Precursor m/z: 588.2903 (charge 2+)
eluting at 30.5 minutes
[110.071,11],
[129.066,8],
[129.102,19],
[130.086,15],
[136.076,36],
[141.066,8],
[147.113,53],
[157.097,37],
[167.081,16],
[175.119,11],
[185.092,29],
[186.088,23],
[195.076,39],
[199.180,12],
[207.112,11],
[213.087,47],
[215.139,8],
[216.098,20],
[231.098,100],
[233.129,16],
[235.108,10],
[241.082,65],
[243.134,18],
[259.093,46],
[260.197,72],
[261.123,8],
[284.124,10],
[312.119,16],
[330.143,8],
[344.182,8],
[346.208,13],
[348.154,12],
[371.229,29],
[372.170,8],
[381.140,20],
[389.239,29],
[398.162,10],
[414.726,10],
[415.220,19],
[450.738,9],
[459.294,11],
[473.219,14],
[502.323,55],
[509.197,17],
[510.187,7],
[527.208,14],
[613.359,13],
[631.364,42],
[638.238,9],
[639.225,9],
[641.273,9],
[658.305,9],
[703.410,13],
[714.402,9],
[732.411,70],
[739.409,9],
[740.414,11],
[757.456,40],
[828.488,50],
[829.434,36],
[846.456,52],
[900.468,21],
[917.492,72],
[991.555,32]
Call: EEANTELELK
Estimated confidence: near certain, 99%
Modifications: none | Elemental formula: C49H82N12O21 | Theoretical neutral mass: 1174.5717 Da | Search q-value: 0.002 | Neutral mass: 1174.566 Da
Annotated peaks: 129.10 = y1-18; 130.09 = y1-17; 147.11 = y1; 186.09 = int(AN); 215.14 = int(EL-28); 216.10 = int(NT); 231.10 = a2; 241.08 = b2-18; 243.13 = int(EL); 259.09 = b2; 260.20 = y2; 312.12 = b3-18; 344.18 = int(TEL); 371.23 = y3-18; 389.24 = y3; 414.73 = y7-18^2+; 415.22 = y7-17^2+; 450.74 = y8-17^2+; 502.32 = y4; 527.21 = b5-18; 613.36 = y5-18; 631.36 = y5; 714.40 = y6-18; 732.41 = y6; 829.43 = y7-17; 846.46 = y7; 900.47 = y8-17; 917.49 = y8

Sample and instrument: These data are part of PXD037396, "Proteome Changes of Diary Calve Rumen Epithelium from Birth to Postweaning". Sampled organism(s): Bos taurus. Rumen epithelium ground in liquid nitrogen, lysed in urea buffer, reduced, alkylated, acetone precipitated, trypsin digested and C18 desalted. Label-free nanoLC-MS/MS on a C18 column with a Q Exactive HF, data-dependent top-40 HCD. The sample: strain: Holstein; material: rumen epithelium. The sample was digested using trypsin. Which instrument and fragmentation? Q Exactive HF and HCD.